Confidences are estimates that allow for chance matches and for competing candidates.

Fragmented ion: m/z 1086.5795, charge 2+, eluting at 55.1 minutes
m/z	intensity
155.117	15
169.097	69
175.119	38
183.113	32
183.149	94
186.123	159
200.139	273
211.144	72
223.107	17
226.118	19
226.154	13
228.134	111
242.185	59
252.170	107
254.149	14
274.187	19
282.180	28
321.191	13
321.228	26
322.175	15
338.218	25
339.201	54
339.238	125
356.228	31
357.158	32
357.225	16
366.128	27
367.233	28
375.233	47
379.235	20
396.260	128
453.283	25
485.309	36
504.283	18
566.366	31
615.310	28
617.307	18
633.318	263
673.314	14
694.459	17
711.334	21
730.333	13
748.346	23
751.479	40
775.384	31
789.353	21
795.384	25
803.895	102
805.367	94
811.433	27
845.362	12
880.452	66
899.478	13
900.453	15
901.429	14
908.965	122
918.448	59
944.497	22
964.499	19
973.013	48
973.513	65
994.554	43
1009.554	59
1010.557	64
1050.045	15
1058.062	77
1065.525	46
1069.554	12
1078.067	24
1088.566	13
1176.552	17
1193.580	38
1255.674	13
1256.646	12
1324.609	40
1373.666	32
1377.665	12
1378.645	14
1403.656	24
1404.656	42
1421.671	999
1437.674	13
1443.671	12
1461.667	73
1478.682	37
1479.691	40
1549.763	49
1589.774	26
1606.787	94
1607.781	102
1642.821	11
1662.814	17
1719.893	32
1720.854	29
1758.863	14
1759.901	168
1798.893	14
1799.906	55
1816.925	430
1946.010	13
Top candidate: NLKPIK[Carbamidomethyl]PMQFLGDEETVR
Estimated probability: 0.90
Modifications: carbamidomethylation on K6
Calculated monoisotopic mass: 2171.1409 Da
Precursor error: +1.6 ppm
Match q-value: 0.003
From protein: Phosphoglycerate mutase 1 (PGAM1, P18669)
Position in protein: 223-240
Residues whose order the peaks leave open: N1-L2
Assignments: 1421.671 (y12); 1816.925 (y15); 200.139 (a2); 633.318 (y5); 396.260 (internal-PIK[Carbamidomethyl]); 339.238 (internal-LKP); 908.965 (y15++); 228.134 (b2); 1607.781 (y13 isotope); 803.895 (y13++); 1606.787 (y13); 805.367 (y7); 183.149 (internal-PI-CO); 211.144 (internal-PI); 973.513 (y16++ isotope); 918.448 (y8); 242.185 (internal-LK); 1799.906 (y15-NH3); 339.201 (b3-NH3); 973.013 (y16++); 375.233 (y3); 1065.525 (y9); 1404.656 (y12-NH3); 1324.609 (y11); 751.479 (b6); 175.119 (y1); 1193.580 (y10); 1719.893 (y14); 357.158 (internal-PMQ); 356.228 (b3); 566.366 (b5); 615.310 (y5-H2O); 1589.774 (y13-NH3); 453.283 (b4); 338.218 (b3-H2O); 795.384 (y13-NH3++); 1078.067 (precursor-NH3++); 1403.656 (y12-H2O); 748.346 (y6); 711.334 (y12++); 964.499 (y16-NH3++); 274.187 (y2); 617.307 (internal-PMQFL); 504.283 (y4); 1176.552 (y10-NH3); 357.225 (y3-H2O); 900.453 (y8-H2O); 901.429 (y8-NH3); 1798.893 (y15-H2O); 730.333 (y6-H2O); 226.154 (internal-KP)

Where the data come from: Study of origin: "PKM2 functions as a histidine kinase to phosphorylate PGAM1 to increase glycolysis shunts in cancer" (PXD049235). The sample was taken from Homo sapiens. The study asks how PGAM1 activity is upregulated in tumour cells and shows that PKM2 acts as a histidine kinase that phosphorylates PGAM1 at H11, which requires prior Src-mediated Y119 phosphorylation. Experimental condition: strain: A549; material: cells; extract: PGAM1 immunoprecipitate, in-gel digest. The protease used was trypsin. The peptide ions were fragmented by HCD; the mass spectrometer was Q Exactive HF.